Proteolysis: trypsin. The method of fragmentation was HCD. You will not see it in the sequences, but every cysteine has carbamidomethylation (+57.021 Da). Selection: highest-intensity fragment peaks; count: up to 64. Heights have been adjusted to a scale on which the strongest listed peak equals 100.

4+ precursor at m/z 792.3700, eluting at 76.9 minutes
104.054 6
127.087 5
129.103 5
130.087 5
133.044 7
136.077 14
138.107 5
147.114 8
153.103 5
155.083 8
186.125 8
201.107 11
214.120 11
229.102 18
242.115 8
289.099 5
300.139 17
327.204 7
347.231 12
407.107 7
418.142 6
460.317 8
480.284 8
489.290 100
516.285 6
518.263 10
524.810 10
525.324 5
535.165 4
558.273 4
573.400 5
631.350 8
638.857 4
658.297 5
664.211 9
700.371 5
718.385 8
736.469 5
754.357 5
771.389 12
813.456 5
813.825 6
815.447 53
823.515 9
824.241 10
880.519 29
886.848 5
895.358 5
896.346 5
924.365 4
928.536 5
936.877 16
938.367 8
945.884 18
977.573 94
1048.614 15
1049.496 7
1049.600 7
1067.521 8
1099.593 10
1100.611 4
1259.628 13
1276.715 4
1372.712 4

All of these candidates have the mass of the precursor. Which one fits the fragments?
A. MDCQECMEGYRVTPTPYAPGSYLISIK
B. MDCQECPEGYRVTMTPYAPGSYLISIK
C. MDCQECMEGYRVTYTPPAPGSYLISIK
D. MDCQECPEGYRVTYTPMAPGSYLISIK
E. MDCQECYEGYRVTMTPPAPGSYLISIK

Which one? D, MDCQECPEGYRVTYTPMAPGSYLISIK. Matching the b and y ions to the spectrum gives 14 for A, 15 for B, 14 for C, 19 for D and 14 for E.

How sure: 99%
Peak labels:
ion	m/z
y1 +K	147.114
y3 +SI	347.231
y4 +I	460.317
y5 +L	573.400
y6 +Y	736.469
y8 +GS	880.519
y9 +P	977.573
y9 2+	489.290
y10 +A	1048.614
y10 2+	524.810
y12 +PM	1276.715
y12 2+	638.857
b3 +MDC	407.107
b4 +Q	535.165
b5 +E	664.211
b6 +C	824.241
b13 2+	813.825
b14 2+ +Y	895.358
b15 2+ +T	945.884
y1-H2O	129.103
y1-NH3	130.087
y9-H2O 2+	480.284
b14-NH3 2+	886.848
b15-H2O 2+	936.877
internal PG-CO	127.087
internal PG	155.083
internal PM-CO	201.107
internal PM	229.102
internal PGS	242.115
internal CQ	289.099
internal PMA	300.139
internal CQE	418.142
internal PGSYL	518.263
internal PGSYLI	631.350
immonium M	104.054
immonium C(cam)	133.044
immonium Y	136.077